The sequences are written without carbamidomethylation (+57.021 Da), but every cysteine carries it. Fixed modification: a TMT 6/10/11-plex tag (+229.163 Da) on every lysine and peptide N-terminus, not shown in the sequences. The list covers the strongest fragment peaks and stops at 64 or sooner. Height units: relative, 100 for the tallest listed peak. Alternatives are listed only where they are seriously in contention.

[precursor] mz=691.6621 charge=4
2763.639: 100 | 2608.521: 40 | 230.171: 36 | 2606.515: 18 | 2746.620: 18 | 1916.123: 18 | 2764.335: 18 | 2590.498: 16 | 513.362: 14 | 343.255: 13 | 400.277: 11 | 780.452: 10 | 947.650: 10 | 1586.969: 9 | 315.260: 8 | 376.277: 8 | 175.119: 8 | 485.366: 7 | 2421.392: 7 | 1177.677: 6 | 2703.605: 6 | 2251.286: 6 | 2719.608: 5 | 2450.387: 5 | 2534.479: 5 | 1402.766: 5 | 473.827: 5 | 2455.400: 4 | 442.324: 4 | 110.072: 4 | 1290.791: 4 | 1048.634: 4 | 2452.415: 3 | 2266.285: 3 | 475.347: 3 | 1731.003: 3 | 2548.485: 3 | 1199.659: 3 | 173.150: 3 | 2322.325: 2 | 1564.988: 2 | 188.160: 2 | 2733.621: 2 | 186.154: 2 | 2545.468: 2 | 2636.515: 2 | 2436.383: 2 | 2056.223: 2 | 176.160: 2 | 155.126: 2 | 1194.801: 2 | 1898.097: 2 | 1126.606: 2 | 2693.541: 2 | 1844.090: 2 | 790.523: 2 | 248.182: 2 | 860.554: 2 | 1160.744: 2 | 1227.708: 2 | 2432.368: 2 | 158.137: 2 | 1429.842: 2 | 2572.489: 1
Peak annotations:
y1 175.119
y6 860.554
y8 1048.634
y9 1177.677
y18 2251.286
y19 2322.325
y20 2421.392
b1 343.255
b2 442.324
b3 513.362
b8 1194.801
b12 1586.969
b20-NH3 2572.489
a1 315.260
a3 485.366
precursor 2763.639
cleaved tag 230.171
Proposed sequence: IVAPGKGILAADESTGSIAKR + a sodium ion in place of a proton (+21.982 Da) (site open) 40%
Observed mass: 2762.619 Da

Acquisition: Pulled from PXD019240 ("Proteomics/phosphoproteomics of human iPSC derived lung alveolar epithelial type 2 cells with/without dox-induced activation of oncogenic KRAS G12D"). Species: Homo sapiens. Experimental condition: strain: iPSC line with NKX2-1 GFP and SFTPC tdTomato reporters; material: iPSC-derived alveolar epithelial type 2 cells; genotype: doxycycline-inducible KRAS G12D in AAVS1; extract: whole proteome; tmt mix: doxycycline vs vehicle. The enzyme used for digestion was trypsin. Spectrometer: Q Exactive HF-X. Fragments with a clear isotope pattern were recalculated as singly charged ions.